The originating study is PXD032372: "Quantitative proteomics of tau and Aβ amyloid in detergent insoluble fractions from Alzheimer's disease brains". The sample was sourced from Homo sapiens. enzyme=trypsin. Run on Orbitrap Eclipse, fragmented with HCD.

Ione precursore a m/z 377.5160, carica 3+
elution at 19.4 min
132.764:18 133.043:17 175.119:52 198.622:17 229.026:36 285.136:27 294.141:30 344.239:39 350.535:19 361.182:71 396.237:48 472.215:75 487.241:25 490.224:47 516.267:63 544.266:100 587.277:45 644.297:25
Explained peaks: 133.043 immonium C(cam), 175.119 y1, 285.136 y5-18(2+), 294.141 y5(2+), 361.182 y3, 472.215 y4-18, 487.241 b4, 490.224 y4, 516.267 a5, 544.266 b5, 587.277 y5, 644.297 y6
Best hit: RLGC[Carbamidomethyl]GPEGER (99%)
Modified residues: carbamidomethylation on C4; Theoretical neutral mass: 1129.5298 Da; Error: -3.2 ppm; Bond coverage: 5 of 9; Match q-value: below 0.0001; Neutral mass: 1129.526 Da; Residues whose order the peaks leave open: R1-C4, G8-E9